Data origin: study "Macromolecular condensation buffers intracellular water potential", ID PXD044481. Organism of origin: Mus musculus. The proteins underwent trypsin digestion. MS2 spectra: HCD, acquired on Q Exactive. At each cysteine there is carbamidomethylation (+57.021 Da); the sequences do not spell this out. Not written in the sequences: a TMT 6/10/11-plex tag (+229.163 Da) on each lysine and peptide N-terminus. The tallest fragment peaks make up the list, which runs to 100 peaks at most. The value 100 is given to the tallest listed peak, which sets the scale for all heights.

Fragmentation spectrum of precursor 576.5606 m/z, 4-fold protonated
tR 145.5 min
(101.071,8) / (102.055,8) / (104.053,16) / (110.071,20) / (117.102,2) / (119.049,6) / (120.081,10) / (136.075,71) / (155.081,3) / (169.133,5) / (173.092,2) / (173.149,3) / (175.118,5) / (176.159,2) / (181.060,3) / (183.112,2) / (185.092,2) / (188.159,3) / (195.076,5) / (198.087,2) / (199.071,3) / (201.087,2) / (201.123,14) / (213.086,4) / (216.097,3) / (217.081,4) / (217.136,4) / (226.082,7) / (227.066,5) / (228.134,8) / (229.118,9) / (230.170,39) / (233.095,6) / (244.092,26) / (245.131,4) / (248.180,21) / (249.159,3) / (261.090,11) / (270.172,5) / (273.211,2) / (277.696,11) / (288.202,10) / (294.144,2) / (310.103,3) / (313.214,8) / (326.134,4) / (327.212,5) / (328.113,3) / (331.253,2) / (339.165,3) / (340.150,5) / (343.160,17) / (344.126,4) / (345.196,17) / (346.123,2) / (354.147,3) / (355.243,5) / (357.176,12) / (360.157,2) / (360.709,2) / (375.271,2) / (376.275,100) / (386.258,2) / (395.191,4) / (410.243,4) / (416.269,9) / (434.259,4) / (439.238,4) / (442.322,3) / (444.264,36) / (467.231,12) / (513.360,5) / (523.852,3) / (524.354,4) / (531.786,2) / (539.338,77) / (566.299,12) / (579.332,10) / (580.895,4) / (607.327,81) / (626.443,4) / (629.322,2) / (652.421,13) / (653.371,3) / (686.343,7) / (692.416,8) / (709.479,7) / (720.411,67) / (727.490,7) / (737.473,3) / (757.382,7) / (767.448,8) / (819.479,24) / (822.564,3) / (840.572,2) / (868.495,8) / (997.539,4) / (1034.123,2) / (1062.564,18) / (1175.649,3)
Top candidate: DVYIVQDLMETDLYK
ID confidence: 0.99
Elemental formula: C99[13C]8H169N19[15N]2O32S
Theoretical neutral mass: 2302.2172 Da
Precursor error: -1.7 ppm
Matched intensity: 72%
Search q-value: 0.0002
Identified fragments: {"101.071": "Q immonium", "102.055": "E immonium", "104.053": "M immonium", "136.075": "Y immonium", "199.071": "internal TD-H2O", "201.123": "internal DL-CO", "216.097": "internal QD-CO", "217.081": "internal TD", "217.136": "internal LM-CO", "228.134": "internal VQ", "229.118": "internal DL", "230.170": "intact tag", "233.095": "internal ME-CO", "244.092": "internal QD", "245.131": "internal LM", "261.090": "internal ME", "270.172": "y2²⁺", "328.113": "internal ETD-H2O", "343.160": "internal VQD", "345.196": "b1", "346.123": "internal ETD", "357.176": "internal QDL", "360.157": "internal DLM", "376.275": "y1", "416.269": "a2", "444.264": "b2", "539.338": "y2", "579.332": "a3", "607.327": "b3", "652.421": "y3", "692.416": "a4", "720.411": "b4", "767.448": "y4", "819.479": "b5", "868.495": "y5", "997.539": "y6", "1062.564": "b7", "1175.649": "b8"}